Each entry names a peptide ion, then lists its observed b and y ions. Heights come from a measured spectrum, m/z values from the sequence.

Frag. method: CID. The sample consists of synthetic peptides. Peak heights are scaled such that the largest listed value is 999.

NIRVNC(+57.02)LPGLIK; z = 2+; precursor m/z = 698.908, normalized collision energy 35
228.1343	21	b2
260.1969	128	y2
373.2809	45	y3
379.1923	28	b6(2+)
384.2354	69	b3
430.3024	54	y4
435.7343	51	b7(2+)
483.3038	20	b4
484.2607	32	b8(2+)
507.2943	9	y9(2+)
512.7715	182	b9(2+)
527.3552	643	y5
569.3135	246	b10(2+)
585.3448	105	y10(2+)
597.3467	82	b5
625.8555	107	b11(2+)
640.4392	119	y6
641.8868	127	y11(2+)
757.3774	151	b6
800.4698	46	y7
870.4614	999	b7
914.5128	73	y8
967.5142	25	b8
1013.5812	116	y9
1024.5356	257	b9
1137.6198	741	b10
1169.6824	18	y10
1250.7037	393	b11
1282.7664	2	y11

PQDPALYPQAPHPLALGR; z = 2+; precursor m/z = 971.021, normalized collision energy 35
341.1456	92	b3
345.2245	12	y3
416.2616	22	y4
438.1983	5	b4
509.2354	22	b5
529.3456	8	y5
530.3065	3	y10(2+)
578.8329	32	y11(2+)
622.3195	82	b6
626.3984	127	y6
658.3251	3	b12(2+)
660.3646	23	y12(2+)
716.9066	12	y13(2+)
752.4252	4	y14(2+)
763.3936	20	b14(2+)
763.4573	20	y7
785.3828	320	b7
798.9121	2	b15(2+)
800.9515	638	y15(2+)
855.4541	6	b16(2+)
858.4650	76	y16(2+)
860.5101	188	y8
882.4356	12	b8
883.9648	6	b17(2+)
922.4943	6	y17(2+)
931.5472	61	y9
1010.4942	24	b9
1059.6058	19	y10
1081.5312	55	b10
1156.6586	999	y11
1178.5841	5	b11
1315.6429	70	b12
1319.7219	266	y12
1412.6957	1	b13
1432.8059	43	y13
1503.8430	4	y14
1525.7798	20	b14
1596.8169	21	b15
1600.8959	78	y15
1709.9010	27	b16
1715.9227	15	y16
1766.9225	9	b17

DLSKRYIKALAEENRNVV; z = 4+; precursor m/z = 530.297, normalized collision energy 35
217.1547	4	y2
222.6263	1	b4(2+)
229.1183	5	b2
244.1530	1	y4(2+)
255.1414	1	b6(3+)
301.1745	2	y5(2+)
316.1503	1	b3
331.1976	1	y3
335.5344	1	b8(3+)
359.2135	1	b9(3+)
382.2085	2	b6(2+)
396.9082	2	b10(3+)
420.5872	6	b11(3+)
444.2453	2	b4
452.5929	4	y12(3+)
465.7356	8	y8(2+)
487.2987	9	y4
506.9473	27	y13(3+)
522.2776	1	y9(2+)
557.7962	1	y10(2+)
558.9810	6	y14(3+)
594.8586	10	b10(2+)
600.3464	3	b5
601.3416	43	y5
601.6794	43	y15(3+)
621.8437	3	y11(2+)
668.3847	999	y17(3+)
678.3857	2	y12(2+)
694.8984	17	b12(2+)
730.3842	19	y6
759.4197	19	b13(2+)
759.9174	19	y13(2+)
763.4097	1	b6
816.4412	2	b14(2+)
859.4268	5	y7
876.4938	3	b7
894.4918	2	b15(2+)
902.0154	1	y15(2+)
930.4639	1	y8
945.5314	1	y16(2+)
951.5132	28	b16(2+)
1004.5887	1	b8
1043.5480	1	y9
1075.6259	1	b9
1114.5851	1	y10
1188.7100	1	b10
1259.7471	1	b11

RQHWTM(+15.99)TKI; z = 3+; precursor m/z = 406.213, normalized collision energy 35
132.1019	145	y1
143.0871	3	b2(2+)
181.1259	10	y3(2+)
211.6166	160	b3(2+)
254.6436	3	y4(2+)
260.1969	42	y2
285.1670	153	b2
304.6562	442	b4(2+)
305.1674	442	y5(2+)
355.1801	168	b5(2+)
361.2445	276	y3
398.2071	421	y6(2+)
422.2259	999	b3
428.6978	143	b6(2+)
466.7366	99	y7(2+)
479.2216	213	b7(2+)
508.2799	155	y4
530.7659	18	y8(2+)
543.2691	629	b8(2+)
608.3052	80	b4
609.3276	359	y5
709.3528	33	b5
795.4069	74	y6
856.3882	28	b6
932.4658	4	y7
957.4360	22	b7

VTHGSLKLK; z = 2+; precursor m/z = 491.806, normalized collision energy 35
147.1128	49	y1
198.1055	46	b4(2+)
201.1234	48	b2
241.6215	9	b5(2+)
251.1916	10	y4(2+)
260.1969	58	y2
298.1635	15	b6(2+)
323.2183	5	y6(2+)
338.1823	91	b3
362.2110	41	b7(2+)
388.2918	59	y3
391.7478	999	y7(2+)
395.2037	50	b4
418.7531	95	b8(2+)
442.2716	294	y8(2+)
588.4079	67	y5
595.3198	71	b6
645.4294	309	y6
723.4148	84	b7
782.4883	133	y7
836.4988	174	b8
883.5359	10	y8

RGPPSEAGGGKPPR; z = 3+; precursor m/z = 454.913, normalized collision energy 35
156.0949	3	b3(2+)
175.1190	97	y1
185.1159	24	y3(2+)
204.6213	13	b4(2+)
214.1299	39	b2
248.1373	6	b5(2+)
249.1634	12	y4(2+)
272.1717	35	y2
277.6741	32	y5(2+)
306.1848	171	y6(2+)
311.1826	51	b3
312.6586	13	b6(2+)
334.6956	336	y7(2+)
348.1772	29	b7(2+)
369.2245	979	y3
370.2141	999	y8(2+)
376.6879	31	b8(2+)
405.1987	20	b9(2+)
408.2354	14	b4
433.7094	15	b10(2+)
478.2514	26	y10(2+)
495.2674	108	b5
497.3195	80	y4
497.7569	80	b11(2+)
526.7778	10	y11(2+)
546.2833	17	b12(2+)
554.3409	114	y5
575.3042	66	y12(2+)
594.8096	27	b13(2+)
603.8149	57	y13(2+)
611.3624	156	y6
624.3100	618	b6
668.3839	327	y7
695.3471	196	b7
739.4210	80	y8
752.3686	127	b8
809.3900	105	b9
866.4115	220	b10
868.4636	29	y9
955.4955	6	y10
994.5065	17	b11
1052.5483	7	y11
1149.6011	1	y12
1206.6226	1	y13

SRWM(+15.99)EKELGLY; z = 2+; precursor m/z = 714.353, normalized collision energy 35
244.1404	115	b2
295.1652	73	y2
352.1867	29	y3
417.7000	82	b6(2+)
426.2291	16	y7(2+)
430.2197	76	b3
465.2708	106	y4
482.2213	189	b7(2+)
538.7633	515	b8(2+)
567.2740	264	b9(2+)
577.2551	297	b4
592.7864	29	y9(2+)
594.3134	52	y5
623.8161	999	b10(2+)
706.2977	410	b5
722.4083	62	y6
834.3927	328	b6
851.4509	60	y7
963.4353	344	b7
998.4863	14	y8
1076.5193	202	b8
1133.5408	107	b9
1184.5657	47	y9
1246.6249	14	b10

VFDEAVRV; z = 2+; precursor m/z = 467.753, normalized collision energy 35
247.1441	340	b2
274.1874	165	y2
287.1714	1	y5(2+)
344.6848	12	y6(2+)
362.1711	124	b3
373.2558	155	y3
409.2138	384	b7(2+)
418.2191	62	y7(2+)
444.2929	176	y4
491.2137	61	b4
562.2507	73	b5
573.3355	155	y5
661.3192	80	b6
688.3624	999	y6
817.4203	64	b7
835.4308	87	y7

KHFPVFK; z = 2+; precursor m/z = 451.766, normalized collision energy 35
147.1128	8	y1
266.1612	18	b2
294.1812	16	y2
305.1790	1	b5(2+)
319.1891	1	y5(2+)
378.7132	4	b6(2+)
387.7185	999	y6(2+)
393.2496	6	y3
413.2296	22	b3
490.3024	60	y4
510.2823	1	b4
609.3508	14	b5
637.3708	123	y5
756.4191	39	b6
774.4297	343	y6

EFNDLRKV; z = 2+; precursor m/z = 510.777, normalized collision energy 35
246.1812	66	y2
258.1868	22	y4(2+)
277.1183	60	b2
315.7003	24	y5(2+)
372.7218	433	y6(2+)
388.1903	15	b6(2+)
391.1612	16	b3
402.2823	186	y3
446.2560	572	y7(2+)
452.2378	999	b7(2+)
515.3664	473	y4
619.2722	7	b5
630.3933	228	y5
744.4363	413	y6
775.3734	74	b6
891.5047	6	y7
903.4683	56	b7

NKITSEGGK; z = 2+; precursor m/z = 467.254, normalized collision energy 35
147.1128	28	y1
204.1343	9	y2
229.1421	9	b4(2+)
239.1188	6	y5(2+)
243.1452	287	b2
261.1557	110	y3
337.1794	10	b6(2+)
346.1847	14	y7(2+)
356.2292	335	b3
365.6901	9	b7(2+)
390.1983	52	y4
394.2009	13	b8(2+)
410.2322	146	y8(2+)
477.2303	66	y5
544.3090	21	b5
578.2780	777	y6
673.3515	111	b6
691.3621	999	y7
730.3730	14	b7
787.3945	39	b8
819.4570	15	y8

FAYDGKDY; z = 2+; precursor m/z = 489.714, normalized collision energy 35
182.0812	85	y1
219.1128	381	b2
297.1081	22	y2
299.1294	6	y5(2+)
341.6634	6	b6(2+)
380.6610	131	y6(2+)
382.1761	246	b3
399.1768	84	b7(2+)
416.1796	13	y7(2+)
425.2031	12	y3
482.2245	142	y4
497.2031	32	b4
554.2245	7	b5
597.2515	266	y5
682.3195	29	b6
760.3148	999	y6
797.3464	126	b7
831.3519	73	y7

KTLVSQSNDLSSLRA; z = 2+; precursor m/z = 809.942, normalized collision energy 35
246.1561	30	y2
343.2340	44	b3
359.2401	26	y3
381.2112	25	y7(2+)
429.7376	5	b8(2+)
438.2327	30	y8(2+)
442.3024	71	b4
446.2722	109	y4
487.2511	18	b9(2+)
529.3344	43	b5
533.3042	180	y5
587.3091	9	b11(2+)
589.2940	34	y11(2+)
638.8282	27	y12(2+)
646.3882	524	y6
657.3930	76	b6
687.3672	22	b13(2+)
695.3702	40	y13(2+)
744.4250	124	b7
745.8941	143	y14(2+)
761.4152	88	y7
765.4177	520	b14(2+)
858.4680	37	b8
875.4581	153	y8
962.4902	431	y9
973.4949	362	b9
1086.5790	56	b10
1090.5487	193	y10
1173.6110	52	b11
1177.5808	999	y11
1260.6431	27	b12
1276.6492	360	y12
1373.7271	49	b13
1389.7333	158	y13
1490.7809	166	y14